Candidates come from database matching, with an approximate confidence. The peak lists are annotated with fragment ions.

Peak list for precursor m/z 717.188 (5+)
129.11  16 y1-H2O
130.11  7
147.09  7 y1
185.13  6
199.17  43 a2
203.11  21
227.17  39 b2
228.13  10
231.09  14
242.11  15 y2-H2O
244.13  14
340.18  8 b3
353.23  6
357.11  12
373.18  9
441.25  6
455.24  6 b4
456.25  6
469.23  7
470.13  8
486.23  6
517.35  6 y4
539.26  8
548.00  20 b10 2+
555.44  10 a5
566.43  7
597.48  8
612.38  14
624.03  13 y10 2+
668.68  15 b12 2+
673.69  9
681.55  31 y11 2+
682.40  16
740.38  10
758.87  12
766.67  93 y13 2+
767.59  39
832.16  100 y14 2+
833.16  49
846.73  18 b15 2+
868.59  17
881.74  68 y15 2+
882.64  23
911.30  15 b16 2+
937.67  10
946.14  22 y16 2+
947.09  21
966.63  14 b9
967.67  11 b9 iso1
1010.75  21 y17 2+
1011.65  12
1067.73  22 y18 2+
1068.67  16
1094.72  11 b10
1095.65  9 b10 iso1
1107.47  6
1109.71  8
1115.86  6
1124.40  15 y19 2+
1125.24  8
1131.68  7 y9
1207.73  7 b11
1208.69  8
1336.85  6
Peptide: ILLDKVNGLQLQLNEEVMVADDLESEREKLK (prob. 99%)
Chemical formula: C155H265N41O53S
Monoisotopic mass: 3580.9022 Da
Cleavages seen: 18 of 30
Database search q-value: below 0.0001
Observed mass: 3580.904 Da

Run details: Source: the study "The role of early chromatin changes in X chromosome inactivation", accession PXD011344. Material from Mus musculus was analysed. Peptides were generated by digestion with trypsin. The peptide ions were fragmented by HCD; the mass spectrometer was Orbitrap Fusion. Low-resolution MS/MS; allow 0.5 m/z on fragment masses.